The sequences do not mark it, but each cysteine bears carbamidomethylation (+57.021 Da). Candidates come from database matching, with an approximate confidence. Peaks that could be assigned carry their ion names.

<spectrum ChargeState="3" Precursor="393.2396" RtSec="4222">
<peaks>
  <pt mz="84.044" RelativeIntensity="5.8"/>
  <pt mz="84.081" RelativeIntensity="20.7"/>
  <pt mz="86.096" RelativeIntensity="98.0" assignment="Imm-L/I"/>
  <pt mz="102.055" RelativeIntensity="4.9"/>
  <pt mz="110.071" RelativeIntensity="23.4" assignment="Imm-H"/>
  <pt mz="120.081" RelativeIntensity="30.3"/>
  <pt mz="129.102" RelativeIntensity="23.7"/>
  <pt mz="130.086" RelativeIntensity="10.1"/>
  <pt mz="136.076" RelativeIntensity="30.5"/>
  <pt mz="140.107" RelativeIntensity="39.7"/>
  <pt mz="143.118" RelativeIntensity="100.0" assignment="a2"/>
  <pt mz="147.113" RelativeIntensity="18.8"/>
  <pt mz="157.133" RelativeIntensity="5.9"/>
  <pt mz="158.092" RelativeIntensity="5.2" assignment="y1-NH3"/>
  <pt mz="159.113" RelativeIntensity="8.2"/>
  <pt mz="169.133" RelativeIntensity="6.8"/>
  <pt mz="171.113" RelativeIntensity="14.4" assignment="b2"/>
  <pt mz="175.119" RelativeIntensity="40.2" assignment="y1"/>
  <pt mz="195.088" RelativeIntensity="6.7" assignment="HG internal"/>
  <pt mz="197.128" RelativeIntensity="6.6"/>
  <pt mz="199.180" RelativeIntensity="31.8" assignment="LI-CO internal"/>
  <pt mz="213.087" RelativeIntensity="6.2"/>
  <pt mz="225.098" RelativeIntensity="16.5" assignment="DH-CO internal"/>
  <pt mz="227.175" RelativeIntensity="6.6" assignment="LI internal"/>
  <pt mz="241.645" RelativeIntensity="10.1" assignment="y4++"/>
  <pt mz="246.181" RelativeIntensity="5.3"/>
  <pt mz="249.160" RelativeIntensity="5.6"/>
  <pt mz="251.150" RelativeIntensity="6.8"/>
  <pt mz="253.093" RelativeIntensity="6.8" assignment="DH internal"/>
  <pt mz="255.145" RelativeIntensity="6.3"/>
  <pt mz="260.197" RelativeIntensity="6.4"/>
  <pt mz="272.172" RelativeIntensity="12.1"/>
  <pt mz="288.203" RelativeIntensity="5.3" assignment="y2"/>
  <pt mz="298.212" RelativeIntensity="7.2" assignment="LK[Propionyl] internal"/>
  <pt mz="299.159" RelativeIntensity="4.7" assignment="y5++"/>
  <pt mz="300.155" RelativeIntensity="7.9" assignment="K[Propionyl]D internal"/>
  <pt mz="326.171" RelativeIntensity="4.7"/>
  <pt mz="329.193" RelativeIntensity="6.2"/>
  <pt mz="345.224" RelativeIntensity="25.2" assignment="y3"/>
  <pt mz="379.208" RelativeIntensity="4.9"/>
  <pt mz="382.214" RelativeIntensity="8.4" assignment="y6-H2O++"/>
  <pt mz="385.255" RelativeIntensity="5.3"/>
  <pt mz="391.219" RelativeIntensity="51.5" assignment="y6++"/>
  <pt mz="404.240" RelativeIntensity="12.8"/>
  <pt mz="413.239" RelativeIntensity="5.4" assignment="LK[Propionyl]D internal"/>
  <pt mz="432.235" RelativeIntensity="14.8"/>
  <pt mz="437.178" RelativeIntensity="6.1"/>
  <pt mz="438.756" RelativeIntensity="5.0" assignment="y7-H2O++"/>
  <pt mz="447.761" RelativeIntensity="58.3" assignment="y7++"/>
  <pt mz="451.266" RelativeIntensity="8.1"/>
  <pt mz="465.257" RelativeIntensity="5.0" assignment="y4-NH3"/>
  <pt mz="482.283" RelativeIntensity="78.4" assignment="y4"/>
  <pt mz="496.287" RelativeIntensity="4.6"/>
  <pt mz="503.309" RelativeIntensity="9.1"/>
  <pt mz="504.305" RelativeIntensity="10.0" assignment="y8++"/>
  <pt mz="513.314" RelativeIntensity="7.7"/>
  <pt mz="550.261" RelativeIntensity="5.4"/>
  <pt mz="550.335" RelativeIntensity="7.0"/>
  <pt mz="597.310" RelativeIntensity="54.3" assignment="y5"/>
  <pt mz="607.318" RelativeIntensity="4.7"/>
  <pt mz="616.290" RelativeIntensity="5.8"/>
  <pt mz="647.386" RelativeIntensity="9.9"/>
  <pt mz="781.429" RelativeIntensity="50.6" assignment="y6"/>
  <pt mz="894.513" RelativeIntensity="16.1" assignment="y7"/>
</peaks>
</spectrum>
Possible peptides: {"GLILK[Propionyl]DHGIR": "fairly confident"}
Molecular formula: C53H92N16O14; Theoretical neutral mass: 1176.6979 Da; Explained intensity: 67%; Bond coverage: 8 of 9; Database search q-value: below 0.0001; Source protein: Plectin (PLEC, Q15149); Residues: 4169-4178; Residues whose order the peaks leave open: G1-L2

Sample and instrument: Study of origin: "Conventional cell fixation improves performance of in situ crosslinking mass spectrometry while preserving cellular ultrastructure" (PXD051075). The study's record names Escherichia coli and Homo sapiens. Recorded for this sample: strain: A549; material: cells; treatment: no fixation; dose: 1 mM labeling reagent; time: 30 min labeling; medium: Ham's F-12K with 10% FBS. Cleaved with trypsin. Instrument: Orbitrap Eclipse, HCD.